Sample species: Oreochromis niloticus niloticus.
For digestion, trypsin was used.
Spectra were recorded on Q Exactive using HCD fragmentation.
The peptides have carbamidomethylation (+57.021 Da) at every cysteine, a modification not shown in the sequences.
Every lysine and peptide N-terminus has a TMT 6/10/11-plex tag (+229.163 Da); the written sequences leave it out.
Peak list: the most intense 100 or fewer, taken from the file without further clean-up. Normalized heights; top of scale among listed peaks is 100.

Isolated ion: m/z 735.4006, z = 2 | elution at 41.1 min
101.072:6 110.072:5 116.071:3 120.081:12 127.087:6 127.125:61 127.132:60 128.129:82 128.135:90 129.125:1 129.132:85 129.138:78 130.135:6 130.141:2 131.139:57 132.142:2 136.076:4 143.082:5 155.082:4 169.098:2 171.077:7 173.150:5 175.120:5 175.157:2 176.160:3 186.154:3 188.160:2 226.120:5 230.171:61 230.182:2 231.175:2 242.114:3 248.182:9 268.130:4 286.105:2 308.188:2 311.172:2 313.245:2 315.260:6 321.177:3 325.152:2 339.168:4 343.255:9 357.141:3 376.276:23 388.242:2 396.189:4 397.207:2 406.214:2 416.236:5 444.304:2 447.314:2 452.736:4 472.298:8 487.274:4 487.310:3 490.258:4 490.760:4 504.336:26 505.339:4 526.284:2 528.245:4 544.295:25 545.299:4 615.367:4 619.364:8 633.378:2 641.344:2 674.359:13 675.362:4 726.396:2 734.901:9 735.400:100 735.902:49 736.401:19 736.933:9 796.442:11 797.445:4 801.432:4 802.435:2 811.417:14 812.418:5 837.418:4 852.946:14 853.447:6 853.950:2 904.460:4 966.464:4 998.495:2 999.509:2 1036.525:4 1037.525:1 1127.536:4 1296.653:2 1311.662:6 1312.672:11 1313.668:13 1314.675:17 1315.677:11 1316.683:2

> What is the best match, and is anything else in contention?
1) LESDYEQK (confidence 0.99)

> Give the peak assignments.
101.072 [immonium Q] | 127.125 [reporter] | 127.132 [reporter] | 128.129 [reporter] | 128.135 [reporter] | 129.125 [reporter] | 129.132 [reporter] | 129.138 [reporter] | 130.135 [reporter] | 130.141 [reporter] | 131.139 [reporter] | 132.142 [reporter M+1] | 136.076 [immonium Y] | 230.171 [whole tag] | 231.175 [whole tag M+1] | 315.260 [a1] | 343.255 [b1] | 376.276 [y1] | 444.304 [a2] | 472.298 [b2] | 487.310 [y2-NH3] | 504.336 [y2] | 505.339 [y2 M+1] | 615.367 [y3-H2O] | 633.378 [y3] | 674.359 [b4] | 675.362 [b4 M+1] | 726.396 [precursor-H2O++] | 735.400 [precursor++] | 735.902 [precursor++ M+1] | 736.401 [precursor++ M+2] | 796.442 [y4] | 797.445 [y4 M+1] | 837.418 [b5] | 966.464 [b6] | 998.495 [y6] | 1127.536 [y7]

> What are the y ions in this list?
y1, y2, y3, y4, y6 and y7.

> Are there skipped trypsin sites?
No site was missed.

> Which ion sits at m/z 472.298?
Ion b2 is the peak at m/z 472.298: the first 2 residues (LE), charge 1+.